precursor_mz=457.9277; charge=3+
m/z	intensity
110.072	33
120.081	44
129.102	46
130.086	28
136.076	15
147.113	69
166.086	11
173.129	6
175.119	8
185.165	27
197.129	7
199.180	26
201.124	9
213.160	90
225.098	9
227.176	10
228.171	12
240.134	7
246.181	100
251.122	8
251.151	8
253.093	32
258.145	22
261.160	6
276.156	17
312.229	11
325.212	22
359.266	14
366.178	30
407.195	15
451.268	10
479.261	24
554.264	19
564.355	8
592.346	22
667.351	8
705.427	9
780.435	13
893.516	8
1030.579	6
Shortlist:
1. LIDHLLIFMEK (0.99)
Modified residues: none
Elemental formula: C65H106N14O16S
Explained intensity: 60%
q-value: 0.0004
Precursor neutral mass: 1370.761 Da
Stretches of unproven order: none
Fragment matches:
110.072	33	Imm-H
120.081	44	Imm-F
129.102	46	y1-H2O
130.086	28	y1-NH3
136.076	15	?
147.113	69	y1
166.086	11	?
173.129	6	?
175.119	8	?
185.165	27	?
197.129	7	?
199.180	26	a2
201.124	9	?
213.160	90	?
225.098	9	int. DH-CO
227.176	10	b2
228.171	12	?
240.134	7	b4^2
246.181	100	?
251.122	8	?
251.151	8	int. HL
253.093	32	int. DH
258.145	22	y2-H2O
261.160	6	int. IF
276.156	17	y2
312.229	11	?
325.212	22	?
359.266	14	?
366.178	30	int. IDH
407.195	15	y3
451.268	10	a4
479.261	24	b4
554.264	19	y4
564.355	8	?
592.346	22	b5
667.351	8	y5
705.427	9	b6
780.435	13	y6
893.516	8	y7
1030.579	6	y8

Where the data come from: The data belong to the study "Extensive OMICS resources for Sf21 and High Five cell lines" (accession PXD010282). Species listed for the study: Spodoptera frugiperda and Trichoplusia ni. Sample details: strain: Sf21; material: cells; extract: tryptic peptides, high pH reversed-phase prefractionated; method: MaxQuant Andromeda peak list, HCD FTMS. Protease for the digest: trypsin. These are deconvoluted peaks, so an ion of higher charge, the precursor included, can appear at its 1+ m/z.